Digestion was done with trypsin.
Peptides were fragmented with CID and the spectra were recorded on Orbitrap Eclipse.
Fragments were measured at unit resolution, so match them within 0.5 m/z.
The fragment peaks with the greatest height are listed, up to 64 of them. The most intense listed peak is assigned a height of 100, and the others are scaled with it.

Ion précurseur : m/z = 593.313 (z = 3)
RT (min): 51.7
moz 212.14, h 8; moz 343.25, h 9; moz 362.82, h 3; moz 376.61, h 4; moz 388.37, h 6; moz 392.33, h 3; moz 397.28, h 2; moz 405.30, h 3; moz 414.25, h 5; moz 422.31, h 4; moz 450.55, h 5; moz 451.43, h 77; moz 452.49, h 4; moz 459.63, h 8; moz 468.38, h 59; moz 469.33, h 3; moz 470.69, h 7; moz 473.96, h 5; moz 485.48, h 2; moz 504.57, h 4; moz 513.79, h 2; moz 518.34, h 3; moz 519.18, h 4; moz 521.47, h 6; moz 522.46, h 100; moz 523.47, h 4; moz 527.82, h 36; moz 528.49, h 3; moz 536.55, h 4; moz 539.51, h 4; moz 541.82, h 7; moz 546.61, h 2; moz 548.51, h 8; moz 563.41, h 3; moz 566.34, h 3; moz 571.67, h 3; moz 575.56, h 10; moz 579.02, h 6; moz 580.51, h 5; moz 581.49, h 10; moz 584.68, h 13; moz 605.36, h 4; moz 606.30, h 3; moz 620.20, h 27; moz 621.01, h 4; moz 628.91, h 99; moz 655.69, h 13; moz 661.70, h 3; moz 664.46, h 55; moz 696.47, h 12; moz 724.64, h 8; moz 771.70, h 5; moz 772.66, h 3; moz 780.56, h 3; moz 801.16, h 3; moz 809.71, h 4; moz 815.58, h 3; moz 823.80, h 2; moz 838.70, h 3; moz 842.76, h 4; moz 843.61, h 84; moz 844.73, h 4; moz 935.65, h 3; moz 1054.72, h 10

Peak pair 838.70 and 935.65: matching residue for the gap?
Taking the difference yields 96.95, in agreement with proline (P), residue mass 97.05.

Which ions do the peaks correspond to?
451.43 (y1 +K(+304.21)), 522.46 (y2 +A), 724.64 (y4 +MA), 838.70 (y5 +N), 935.65 (y6 +P), 468.38 (y6++), 392.33 (b1 +(+304.21)-S), 536.55 (b3 +SG), 696.47 (b4 +C(+57.02)), 843.61 (b5 +F), 422.31 (b5++), 1054.72 (b7 +PN), 527.82 (b7++), 628.91 (b9++ +MA), 664.46 (b10++ +A), 575.56 (y3-H2O), 584.68 (b8-H2O++), 620.20 (b9-H2O++), 655.69 (b10-H2O++), 452.49 (y1 M+1), 523.47 (y2 M+1), 844.73 (b5 M+1)

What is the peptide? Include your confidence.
{"(+304.21)-SSGC(+57.02)FPNMAAK(+304.21)": "99%"}

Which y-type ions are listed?
y1, y2, y4, y5 and y6.

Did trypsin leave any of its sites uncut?
The peptide contains none.

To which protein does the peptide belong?
Far upstream element-binding protein 3 (FUBP3, Q96I24), residues 457 to 467.